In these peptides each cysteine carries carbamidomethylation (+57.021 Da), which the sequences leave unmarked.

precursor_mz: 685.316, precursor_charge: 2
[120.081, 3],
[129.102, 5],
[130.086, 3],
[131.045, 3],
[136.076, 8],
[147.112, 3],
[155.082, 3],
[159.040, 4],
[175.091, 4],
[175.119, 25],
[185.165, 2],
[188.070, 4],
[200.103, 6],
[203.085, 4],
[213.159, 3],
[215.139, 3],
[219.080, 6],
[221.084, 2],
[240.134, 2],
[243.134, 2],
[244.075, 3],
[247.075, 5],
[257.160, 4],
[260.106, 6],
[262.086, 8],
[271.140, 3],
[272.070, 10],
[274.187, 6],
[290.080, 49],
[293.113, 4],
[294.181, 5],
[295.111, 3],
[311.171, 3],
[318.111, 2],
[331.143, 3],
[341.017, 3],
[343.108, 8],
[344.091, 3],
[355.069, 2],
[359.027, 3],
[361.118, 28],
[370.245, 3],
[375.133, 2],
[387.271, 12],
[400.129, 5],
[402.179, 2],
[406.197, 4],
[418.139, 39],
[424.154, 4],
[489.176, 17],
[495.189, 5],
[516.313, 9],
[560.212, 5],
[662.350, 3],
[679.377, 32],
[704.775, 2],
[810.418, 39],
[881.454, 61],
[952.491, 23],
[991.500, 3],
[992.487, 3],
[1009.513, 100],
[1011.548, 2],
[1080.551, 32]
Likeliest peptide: (+43.01)-DMAGAAMYELVR, secure
Elemental formula: C57H92N16O19S2; Calculated mass: 1368.6166 Da; Share of listed intensity explained: 89%; Protein match: V-type proton ATPase catalytic subunit A (ATP6V1A, P38606); Species: Homo sapiens; Order taken from the database: none
Marked peaks:
175.119,y1
274.187,y2
387.271,y3
516.313,y4
679.377,y5
810.418,y6
881.454,y7
952.491,y8
1009.513,y9
1080.551,y10
159.040,b1
290.080,b2
361.118,b3
418.139,b4
489.176,b5
560.212,b6
257.160,y2-NH3
370.245,y3-NH3
662.350,y5-NH3
991.500,y9-H2O
992.487,y9-NH3
272.070,b2-H2O
343.108,b3-H2O
400.129,b4-H2O
131.045,a1
262.086,a2
175.091,MA-CO internal
185.165,LV-CO internal
200.103,AGA internal
203.085,MA internal
213.159,LV internal
215.139,EL-CO internal
243.134,EL internal
260.106,MAG internal
271.140,AGAA internal
293.113,YE internal
295.111,MY internal
331.143,MAGA internal
406.197,YEL internal
424.154,MYE internal
495.189,AMYE internal
136.076,immonium Y

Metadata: The material is from Homo sapiens. Experimental condition: clinical group: histologically normal; time: adult; material: monocytes; extract: basic reversed-phase peptide fractionation; method: basic reversed-phase fractionation, LTQ Orbitrap Elite; fraction: 10. The fragments were produced by HCD.